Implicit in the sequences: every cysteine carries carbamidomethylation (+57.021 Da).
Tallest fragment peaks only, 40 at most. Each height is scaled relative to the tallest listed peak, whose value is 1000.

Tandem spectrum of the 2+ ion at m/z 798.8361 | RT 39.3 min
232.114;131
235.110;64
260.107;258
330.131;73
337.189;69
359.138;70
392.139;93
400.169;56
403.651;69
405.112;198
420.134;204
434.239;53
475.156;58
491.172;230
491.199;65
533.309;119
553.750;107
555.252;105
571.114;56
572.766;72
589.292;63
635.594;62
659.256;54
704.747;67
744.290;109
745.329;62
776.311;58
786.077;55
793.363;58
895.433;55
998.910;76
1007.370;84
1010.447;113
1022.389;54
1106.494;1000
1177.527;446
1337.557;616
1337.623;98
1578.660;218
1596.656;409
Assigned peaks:
mz,ion
232.114,a2
260.107,b2
392.139,a3
420.134,b3
434.239,y3
491.172,b4
533.309,y4
553.750,y9^2
1106.494,y9
1177.527,y10
1337.557,y11
1596.656,p
Best match: CVCAPDCSNVTWK (very likely)
Modifications: only the fixed ones; Calculated mass: 1595.6531 Da; Error: +2.9 ppm; Share of listed intensity explained: 62%; Bonds covered: 5 of 12; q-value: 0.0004; Observed mass: 1595.658 Da; Residues the ladder does not order: C1-V2, P5-N9, T11-K13

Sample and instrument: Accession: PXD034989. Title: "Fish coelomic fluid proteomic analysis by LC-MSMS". Peptides were produced with trypsin as the protease. The instrument in this experiment was timsTOF Pro.